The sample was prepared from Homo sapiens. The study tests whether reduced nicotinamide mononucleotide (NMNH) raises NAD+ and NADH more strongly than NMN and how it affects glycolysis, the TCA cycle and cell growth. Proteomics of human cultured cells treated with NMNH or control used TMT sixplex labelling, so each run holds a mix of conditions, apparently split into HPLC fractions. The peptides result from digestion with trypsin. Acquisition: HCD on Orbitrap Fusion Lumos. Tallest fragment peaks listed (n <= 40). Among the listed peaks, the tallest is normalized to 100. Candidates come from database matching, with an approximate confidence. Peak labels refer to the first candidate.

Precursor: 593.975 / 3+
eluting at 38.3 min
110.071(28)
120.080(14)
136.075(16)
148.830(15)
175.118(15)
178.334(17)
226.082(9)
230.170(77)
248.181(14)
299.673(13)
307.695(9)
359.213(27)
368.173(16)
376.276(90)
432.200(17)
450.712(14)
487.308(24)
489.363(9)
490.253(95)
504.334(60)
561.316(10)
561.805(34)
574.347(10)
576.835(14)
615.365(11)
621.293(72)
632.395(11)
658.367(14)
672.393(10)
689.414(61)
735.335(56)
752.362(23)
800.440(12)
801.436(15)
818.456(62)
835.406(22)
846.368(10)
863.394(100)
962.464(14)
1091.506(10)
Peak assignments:
376.28 → y1+ +K[TMT6plex]
504.33 → y2+ +Q
632.40 → y3+ +Q
689.41 → y4+ +G
818.46 → y5+ +E
359.21 → b1+ +[TMT6plex]-E
490.25 → b2+ +M
621.29 → b3+ +M
735.34 → b4+ +N
863.39 → b5+ +Q
962.46 → b6+ +V
1091.51 → b7+ +E
487.31 → y2-NH3+
615.37 → y3-NH3+
672.39 → y4-NH3+
800.44 → y5-H2O+
801.44 → y5-NH3+
846.37 → b5-NH3+
835.41 → a5+
230.17 → intact tag
First choice: [TMT6plex]-EMMNQVEGQQK[TMT6plex], 0.99
PTMs: a TMT 6/10/11-plex tag on the N-terminus and a TMT 6/10/11-plex tag on K11; Theoretical neutral mass: 1778.9061 Da; Explained intensity: 73%; Bonds covered: 10 of 10; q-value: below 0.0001; Source protein: Oxysterol-binding protein-related protein 10 (OSBPL10, Q9BXB5); Position in protein: 243-253; Taxon: Homo sapiens; Neutral mass: 1778.903 Da; Residues whose order the peaks leave open: none